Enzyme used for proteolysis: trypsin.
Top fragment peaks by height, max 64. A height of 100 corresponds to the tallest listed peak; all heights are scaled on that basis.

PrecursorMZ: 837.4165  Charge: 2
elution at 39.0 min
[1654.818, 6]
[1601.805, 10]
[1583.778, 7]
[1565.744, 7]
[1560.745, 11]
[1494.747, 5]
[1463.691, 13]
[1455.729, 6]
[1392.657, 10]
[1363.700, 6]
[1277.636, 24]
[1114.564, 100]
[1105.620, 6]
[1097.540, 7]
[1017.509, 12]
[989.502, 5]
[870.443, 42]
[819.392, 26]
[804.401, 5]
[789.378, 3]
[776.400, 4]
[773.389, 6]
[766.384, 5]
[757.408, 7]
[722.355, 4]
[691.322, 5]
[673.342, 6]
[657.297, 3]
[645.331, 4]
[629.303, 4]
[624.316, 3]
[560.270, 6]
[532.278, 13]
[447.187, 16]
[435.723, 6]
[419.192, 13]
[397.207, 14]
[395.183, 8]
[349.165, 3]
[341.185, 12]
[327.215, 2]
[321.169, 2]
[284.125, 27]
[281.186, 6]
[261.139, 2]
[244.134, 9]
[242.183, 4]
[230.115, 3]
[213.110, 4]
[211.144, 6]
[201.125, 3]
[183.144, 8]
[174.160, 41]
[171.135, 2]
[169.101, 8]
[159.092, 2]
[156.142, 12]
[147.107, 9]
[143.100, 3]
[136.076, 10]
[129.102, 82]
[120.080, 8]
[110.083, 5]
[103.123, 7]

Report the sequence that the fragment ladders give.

Since the precursor at m/z 837.4165 has charge 2+, its neutral mass is 1672.818 Da.

y ladder as read from the C-terminus, with water plus a proton (19.018) as the base:
y(n) 645.331: +626.313 = a gap of unknown composition
y(n) 773.389: +128.058 = Q
y(n) 870.443: +97.054 = P
y(n) 1017.509: +147.066 = F
y(n) 1114.564: +97.055 = P
y(n) 1277.636: +163.072 = Y
y(n) 1392.657: +115.021 = D
y(n) 1463.691: +71.034 = A
y(n) 1560.745: +97.054 = P
Difference between MH+ and the last y ion: 113.08 = L/I

b series | from N-terminus | start H+ (1.007):
b2 211.144: +210.137 = a gap consistent with L/I + P
b(n) 397.207: +186.063 = a gap consistent with W, or A + D, or E + G
b(n) 560.270: +163.063 = Y

These steps get as far as LPADYPFPQ<626.313>, leaving the gaps open. L is written for L/I.

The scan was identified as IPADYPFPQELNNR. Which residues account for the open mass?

Gap 626.313 -> ELNNR (626.314)
The peptide's calculated mass is 1672.821 Da.

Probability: 99%
Fragment matches:
m/z 120.080: imm. F
m/z 136.076: imm. Y
m/z 211.144: b2+
m/z 284.125: int(PAD)
m/z 397.207: b4+
m/z 435.723: y7++
m/z 447.187: int(PADY)
m/z 532.278: a5+
m/z 560.270: b5+
m/z 645.331: y5+
m/z 773.389: y6+
m/z 870.443: y7+
m/z 1017.509: y8+
m/z 1097.540: y9-NH3+
m/z 1114.564: y9+
m/z 1277.636: y10+
m/z 1392.657: y11+
m/z 1463.691: y12+
m/z 1560.745: y13+